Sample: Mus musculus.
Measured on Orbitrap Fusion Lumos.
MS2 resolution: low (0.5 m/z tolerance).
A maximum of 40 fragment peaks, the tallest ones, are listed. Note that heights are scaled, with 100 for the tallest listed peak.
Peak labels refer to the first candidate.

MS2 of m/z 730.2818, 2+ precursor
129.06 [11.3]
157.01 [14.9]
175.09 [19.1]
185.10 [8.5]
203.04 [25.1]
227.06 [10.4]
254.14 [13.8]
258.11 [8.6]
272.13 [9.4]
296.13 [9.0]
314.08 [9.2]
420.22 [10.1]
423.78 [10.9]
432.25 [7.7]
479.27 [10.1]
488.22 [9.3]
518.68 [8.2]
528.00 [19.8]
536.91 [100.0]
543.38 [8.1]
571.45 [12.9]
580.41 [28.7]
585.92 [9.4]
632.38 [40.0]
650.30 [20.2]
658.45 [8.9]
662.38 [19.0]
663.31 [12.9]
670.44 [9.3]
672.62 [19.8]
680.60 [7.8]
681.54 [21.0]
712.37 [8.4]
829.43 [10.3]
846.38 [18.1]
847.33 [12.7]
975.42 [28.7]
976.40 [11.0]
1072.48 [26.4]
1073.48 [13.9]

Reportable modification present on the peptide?
Yes; phosphorylation on S6.

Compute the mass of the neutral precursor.
The expression (m/z − 1.00728) × 2 evaluates to 1458.549 Da.

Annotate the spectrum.
129.06 y1-18; 175.09 a2; 185.10 b2-18; 203.04 b2; 258.11 y2-18; 272.13 b3-18; 423.78 y7-98^2; 432.25 y3; 488.22 a5 or y8-98^2; 536.91 y9-98^2; 543.38 y4-18; 580.41 y10-98^2; 585.92 y9^2; 662.38 y5; 681.54 precursor-98^2; 846.38 y7-98; 847.33 y7-98 13C; 975.42 y8-98; 976.40 y8-98 13C; 1072.48 y9-98

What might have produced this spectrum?
SDSPES[Phospho]DTEREK, probability 98%

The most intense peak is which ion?
The annotation at m/z 536.91 is y9-98^2, which stands for the last 9 residues (PESDTEREK), charge 2+ after loss of phosphoric acid.

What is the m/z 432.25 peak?
Peak m/z 432.25 -> y3: the last 3 residues (REK), charge 1+.

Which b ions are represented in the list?
b2.

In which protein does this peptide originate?
Pre-mRNA-processing factor 40 homolog A (Prpf40a, Q9R1C7), residues 879 to 890.